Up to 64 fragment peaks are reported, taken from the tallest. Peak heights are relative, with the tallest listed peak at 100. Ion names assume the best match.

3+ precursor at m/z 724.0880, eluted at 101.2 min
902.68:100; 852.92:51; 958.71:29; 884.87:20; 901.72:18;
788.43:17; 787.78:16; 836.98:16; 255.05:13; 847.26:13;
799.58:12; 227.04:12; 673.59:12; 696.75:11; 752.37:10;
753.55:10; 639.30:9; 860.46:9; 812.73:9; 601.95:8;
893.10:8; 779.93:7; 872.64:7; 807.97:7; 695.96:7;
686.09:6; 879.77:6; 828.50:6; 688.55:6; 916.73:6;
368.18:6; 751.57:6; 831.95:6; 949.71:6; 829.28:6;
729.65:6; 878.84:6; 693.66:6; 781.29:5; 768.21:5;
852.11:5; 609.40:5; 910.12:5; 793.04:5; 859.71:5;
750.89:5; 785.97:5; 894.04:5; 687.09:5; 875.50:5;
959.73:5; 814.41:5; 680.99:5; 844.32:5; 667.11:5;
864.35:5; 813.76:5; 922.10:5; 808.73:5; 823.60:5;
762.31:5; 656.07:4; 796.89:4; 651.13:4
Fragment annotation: 695.96 = y13 2+ | 788.43 = y15 2+ +AI | 852.92 = y16 2+ +E | 601.95 = y17 3+ +V | 958.71 = y18 2+ +I | 255.05 = b2 +[+26.0157]-DL | 368.18 = b3 +I | 814.41 = b15 2+ | 227.04 = a2 | 752.37 = y14 2+ or a7
Best match: [+26.0157]-DLIVEAINKAGYEGKIKIGL
Reliability: 30%
Could also be: -

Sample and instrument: The sample was obtained from Schizosaccharomyces pombe OY26. Conditions of this sample: strain: oy26; material: whole cell lysate; extract: in-gel digest with AspN. Proteolytic enzyme: Asp-N. Instrument: LTQ Orbitrap Elite; fragmentation: CID. Fragment masses are of low resolution, good to about 0.5 m/z.